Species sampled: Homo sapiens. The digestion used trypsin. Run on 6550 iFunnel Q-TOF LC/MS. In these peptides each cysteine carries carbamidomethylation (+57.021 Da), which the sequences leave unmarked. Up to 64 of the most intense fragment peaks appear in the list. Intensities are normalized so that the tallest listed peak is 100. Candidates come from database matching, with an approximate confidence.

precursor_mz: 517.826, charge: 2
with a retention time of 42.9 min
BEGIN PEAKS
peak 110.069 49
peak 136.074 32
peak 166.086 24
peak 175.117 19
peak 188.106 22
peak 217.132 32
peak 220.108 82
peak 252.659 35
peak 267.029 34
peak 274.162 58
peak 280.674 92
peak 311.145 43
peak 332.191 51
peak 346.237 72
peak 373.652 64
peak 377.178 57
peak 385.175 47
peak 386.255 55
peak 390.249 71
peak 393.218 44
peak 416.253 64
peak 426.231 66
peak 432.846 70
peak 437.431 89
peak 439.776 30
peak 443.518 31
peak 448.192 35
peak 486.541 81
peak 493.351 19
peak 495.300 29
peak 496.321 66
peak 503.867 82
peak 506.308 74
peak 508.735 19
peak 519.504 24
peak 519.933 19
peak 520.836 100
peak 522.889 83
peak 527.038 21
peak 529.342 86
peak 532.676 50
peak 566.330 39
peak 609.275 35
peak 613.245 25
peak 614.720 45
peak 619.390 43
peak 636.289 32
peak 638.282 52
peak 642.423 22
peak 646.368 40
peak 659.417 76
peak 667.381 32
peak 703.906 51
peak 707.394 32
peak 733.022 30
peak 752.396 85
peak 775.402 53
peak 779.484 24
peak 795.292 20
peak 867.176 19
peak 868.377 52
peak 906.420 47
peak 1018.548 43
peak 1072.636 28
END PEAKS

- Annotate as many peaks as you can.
  imm. H (110.069); y1 (175.117); y7++ (390.249); b3 (393.218); y4 (416.253); y8++ (439.776); b4 (506.308); y5 (529.342); b5 (619.390); y6 (642.423); y7 (779.484)

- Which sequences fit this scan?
  * [Carbamyl]-LVHIIGALR [fairly high]

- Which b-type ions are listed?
  b3, b4 and b5.

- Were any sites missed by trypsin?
  Zero missed sites.